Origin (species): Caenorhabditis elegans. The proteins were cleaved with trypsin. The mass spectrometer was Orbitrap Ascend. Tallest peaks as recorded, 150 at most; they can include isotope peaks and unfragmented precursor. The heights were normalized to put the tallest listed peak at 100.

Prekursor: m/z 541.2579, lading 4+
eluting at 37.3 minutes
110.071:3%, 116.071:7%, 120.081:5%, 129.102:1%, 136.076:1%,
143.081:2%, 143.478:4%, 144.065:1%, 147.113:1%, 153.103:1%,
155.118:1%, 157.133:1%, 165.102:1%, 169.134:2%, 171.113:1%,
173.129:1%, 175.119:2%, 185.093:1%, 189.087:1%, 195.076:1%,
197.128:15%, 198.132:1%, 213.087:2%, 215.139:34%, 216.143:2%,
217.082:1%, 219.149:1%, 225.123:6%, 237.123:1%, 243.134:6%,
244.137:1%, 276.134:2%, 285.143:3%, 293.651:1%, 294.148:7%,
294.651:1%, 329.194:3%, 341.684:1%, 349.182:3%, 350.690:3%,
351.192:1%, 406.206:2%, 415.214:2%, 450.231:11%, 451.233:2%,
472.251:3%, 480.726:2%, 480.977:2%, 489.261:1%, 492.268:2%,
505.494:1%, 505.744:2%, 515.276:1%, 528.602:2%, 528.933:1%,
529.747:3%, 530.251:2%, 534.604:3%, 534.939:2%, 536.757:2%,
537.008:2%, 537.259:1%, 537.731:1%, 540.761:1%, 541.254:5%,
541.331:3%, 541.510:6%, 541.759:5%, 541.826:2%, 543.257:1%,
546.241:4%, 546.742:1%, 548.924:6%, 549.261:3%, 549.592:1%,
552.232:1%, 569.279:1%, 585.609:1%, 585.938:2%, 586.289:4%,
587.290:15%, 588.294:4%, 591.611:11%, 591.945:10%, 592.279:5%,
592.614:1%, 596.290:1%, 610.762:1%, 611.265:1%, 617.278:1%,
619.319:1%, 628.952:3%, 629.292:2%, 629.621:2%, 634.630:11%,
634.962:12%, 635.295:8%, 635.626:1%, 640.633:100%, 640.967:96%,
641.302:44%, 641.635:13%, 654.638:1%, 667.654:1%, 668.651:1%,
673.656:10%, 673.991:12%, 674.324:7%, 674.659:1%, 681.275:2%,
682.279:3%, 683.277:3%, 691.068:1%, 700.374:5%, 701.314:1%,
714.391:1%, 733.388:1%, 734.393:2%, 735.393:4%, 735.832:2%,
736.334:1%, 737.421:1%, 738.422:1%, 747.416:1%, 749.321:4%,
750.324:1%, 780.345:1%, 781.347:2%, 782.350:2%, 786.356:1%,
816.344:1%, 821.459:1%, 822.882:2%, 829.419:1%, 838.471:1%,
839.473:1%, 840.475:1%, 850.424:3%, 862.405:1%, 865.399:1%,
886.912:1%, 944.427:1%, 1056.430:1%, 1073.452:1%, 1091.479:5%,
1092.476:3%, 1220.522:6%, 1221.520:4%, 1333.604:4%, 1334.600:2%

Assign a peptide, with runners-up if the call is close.
1) [Acetyl]-TVFQSRDDINDEIHTSSR: 0.85
2) anything else: 0.15

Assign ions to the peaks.
imm. H 110.071 | a1 116.071 | imm. F 120.081 | b1 144.065 | y1 175.119 | int TS 189.087 | a2 215.139 | a2 13C 216.143 | b2-H2O 225.123 | b2 243.134 | b2 13C 244.137 | int FQ 276.134 | y5-H2O++ 285.143 | y5++ 294.148 | y5++ 13C 294.651 | y6-H2O++ 341.684 | y3 349.182 | y6++ 350.690 | y6++ 13C 351.192 | y7-H2O++ 406.206 | y7++ 415.214 | y4 450.231 | y4 13C 451.233 | y16++++ 480.726 | y16++++ 13C 480.977 | y17++++ 505.494 | y17++++ 13C 505.744 | y9++ 529.747 | y9++ 13C 530.251 | precursor-H2O++++ 536.757 | precursor-H2O++++ 13C 537.008 | precursor-H2O++++ 13C2 537.259 | precursor++++ 541.254 | precursor++++ 13C 541.510 | precursor++++ 13C2 541.759 | y14+++ 548.924 | y14+++ 13C 549.261 | y14+++ 13C2 549.592 | y5-H2O 569.279 | y10++ 586.289 | y5 587.290 | y5 13C 588.294 | y15+++ 591.611 | y15+++ 13C 591.945 | y15+++ 13C2 592.279 | y15+++ 13C3 592.614 | y16+++ 640.633 | y16+++ 13C 640.967 | y16+++ 13C2 641.302 | y16+++ 13C3 641.635 | y17+++ 673.656 | y17+++ 13C 673.991 | y17+++ 13C2 674.324 | y17+++ 13C3 674.659 | y6 700.374 | y12++ 701.314 | y14++ 822.882 | y7 829.419 | y15++ 886.912 | b11 1333.604 | b11 13C 1334.600